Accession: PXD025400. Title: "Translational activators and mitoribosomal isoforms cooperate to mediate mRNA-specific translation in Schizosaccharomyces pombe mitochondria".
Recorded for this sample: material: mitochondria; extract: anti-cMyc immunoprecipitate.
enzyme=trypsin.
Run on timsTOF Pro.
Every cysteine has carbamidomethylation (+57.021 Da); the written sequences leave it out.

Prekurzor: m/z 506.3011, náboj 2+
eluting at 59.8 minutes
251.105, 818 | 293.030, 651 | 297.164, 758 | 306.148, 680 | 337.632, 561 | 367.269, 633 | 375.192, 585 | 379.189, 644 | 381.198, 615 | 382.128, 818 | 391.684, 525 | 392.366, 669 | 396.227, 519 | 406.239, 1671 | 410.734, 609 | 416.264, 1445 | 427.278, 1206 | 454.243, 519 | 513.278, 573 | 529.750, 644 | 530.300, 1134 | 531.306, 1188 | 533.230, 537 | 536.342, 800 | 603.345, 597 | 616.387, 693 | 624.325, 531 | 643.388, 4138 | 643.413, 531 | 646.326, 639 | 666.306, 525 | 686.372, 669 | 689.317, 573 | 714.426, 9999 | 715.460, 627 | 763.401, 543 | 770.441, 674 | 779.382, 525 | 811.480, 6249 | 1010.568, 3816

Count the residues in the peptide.
9 residues.

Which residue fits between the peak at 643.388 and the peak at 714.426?
Subtraction gives 71.038, which matches the residue mass of alanine (A) (71.037).

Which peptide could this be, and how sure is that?
SLPALNIQR
Assignment confidence: confident, 99%
Alternative assignments: nothing close

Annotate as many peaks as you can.
396.227 int(PALN); 406.239 y7(2+); 416.264 y3; 513.278 y4-17; 530.300 y4; 643.388 y5; 714.426 y6; 811.480 y7

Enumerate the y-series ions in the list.
y3, y4, y5, y6 and y7.